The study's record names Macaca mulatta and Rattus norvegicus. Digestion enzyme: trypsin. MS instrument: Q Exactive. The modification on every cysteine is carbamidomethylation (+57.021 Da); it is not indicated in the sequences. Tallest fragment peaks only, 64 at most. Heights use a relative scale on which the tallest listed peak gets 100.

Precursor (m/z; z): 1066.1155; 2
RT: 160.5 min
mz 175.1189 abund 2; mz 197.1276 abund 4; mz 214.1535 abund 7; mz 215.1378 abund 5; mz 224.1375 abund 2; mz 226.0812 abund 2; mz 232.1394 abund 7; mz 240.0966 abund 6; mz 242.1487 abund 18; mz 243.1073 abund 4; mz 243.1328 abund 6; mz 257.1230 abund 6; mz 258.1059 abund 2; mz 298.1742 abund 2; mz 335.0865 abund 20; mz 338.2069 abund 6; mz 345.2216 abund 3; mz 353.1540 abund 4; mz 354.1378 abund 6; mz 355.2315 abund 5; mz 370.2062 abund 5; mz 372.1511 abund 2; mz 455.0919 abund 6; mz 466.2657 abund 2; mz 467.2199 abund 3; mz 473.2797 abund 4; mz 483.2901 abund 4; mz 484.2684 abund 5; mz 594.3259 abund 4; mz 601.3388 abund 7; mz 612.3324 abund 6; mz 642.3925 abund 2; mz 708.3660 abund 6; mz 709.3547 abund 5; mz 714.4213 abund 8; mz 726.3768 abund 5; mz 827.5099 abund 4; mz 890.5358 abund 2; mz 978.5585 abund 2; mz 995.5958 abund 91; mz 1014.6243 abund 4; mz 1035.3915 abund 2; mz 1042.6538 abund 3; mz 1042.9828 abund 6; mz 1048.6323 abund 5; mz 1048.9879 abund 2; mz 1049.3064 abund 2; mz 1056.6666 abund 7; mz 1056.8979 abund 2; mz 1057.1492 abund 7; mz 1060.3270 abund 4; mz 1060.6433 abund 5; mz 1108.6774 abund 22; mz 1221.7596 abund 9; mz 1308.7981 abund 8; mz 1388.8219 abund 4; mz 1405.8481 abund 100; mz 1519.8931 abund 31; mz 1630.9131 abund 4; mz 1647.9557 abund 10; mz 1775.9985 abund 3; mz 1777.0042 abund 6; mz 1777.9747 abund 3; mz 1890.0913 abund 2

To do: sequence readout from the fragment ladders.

Since the precursor at m/z 1066.1155 has charge 2+, its neutral mass is 2130.216 Da.

Series: y; read from: C-terminus; start: water plus a proton (19.018):
y1 175.1189: +156.1011 = R
y2 232.1394: +57.0205 = G
y3 345.2216: +113.0822 = L/I
y4 473.2797: +128.0581 = Q
y5 601.3388: +128.0591 = Q
y6 714.4213: +113.0825 = L/I
y7 827.5099: +113.0886 = L/I
y9 995.5958: +168.0859 = a gap (could be A + P, in either order)
y10 1108.6774: +113.0816 = L/I
y11 1221.7596: +113.0822 = L/I
y12 1308.7981: +87.0385 = S
y13 1405.8481: +97.0500 = P
y14 1519.8931: +114.0450 = N
y15 1647.9557: +128.0626 = Q
y16 1777.0042: +129.0485 = maybe E
y17 1890.0913: +113.0871 = L/I
Subtracting the last y ion from MH+: 241.13 = a gap (could be L/I + Q, in either order)

Start at 1.007 (a proton) and follow the b series from the N-terminus:
b2 242.1487: +241.1414 = a gap (could be L/I + Q, in either order)
b3 355.2315: +113.0828 = L/I
b4 484.2684: +129.0369 = maybe E
b5 612.3324: +128.0640 = Q
b6 726.3768: +114.0444 = N

Combined: [gap 241.1414]L[gap 129.0369]QNPSLL[gap 168.0859]LLQQLGR. These steps give only the mass of each gap. Leu and Ile weigh the same, so both are written L.

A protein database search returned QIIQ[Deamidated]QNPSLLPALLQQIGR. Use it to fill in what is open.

241.1414: QI, 241.143 by calculation
129.0369: Q[Deamidated], 129.043 by calculation
168.0859: PA, 168.090 by calculation
Calculated mass 2130.216 Da; observed 2130.216 Da.

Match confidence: 90%
Not ruled out: QIIQQ[Deamidated]NPSLLPALLQQIGR (prob. 10%)
Peaks accounted for, assuming the first:
175.12 → y1
214.15 → a2
215.14 → IQ[Deamidated]-CO internal
224.14 → b2-H2O
232.14 → y2
242.15 → b2
243.11 → QN internal
243.13 → IQ[Deamidated] internal
257.12 → QQ internal
258.11 → Q[Deamidated]Q internal
298.17 → PSL internal
338.21 → b3-NH3
345.22 → y3
355.23 → b3
370.21 → LQQ internal
372.15 → Q[Deamidated]QN internal
466.27 → b4-H2O
473.28 → y4
483.29 → LLQQ internal
484.27 → b4
594.33 → b5-H2O
601.34 → y5
612.33 → b5
708.37 → b6-H2O
709.35 → b6-NH3
714.42 → y6
726.38 → b6
827.51 → y7
978.56 → y9-NH3
995.60 → y9
1108.68 → y10
1221.76 → y11
1308.80 → y12
1388.82 → y13-NH3
1405.85 → y13
1519.89 → y14
1630.91 → y15-NH3
1647.96 → y15
1777.00 → y16
1890.09 → y17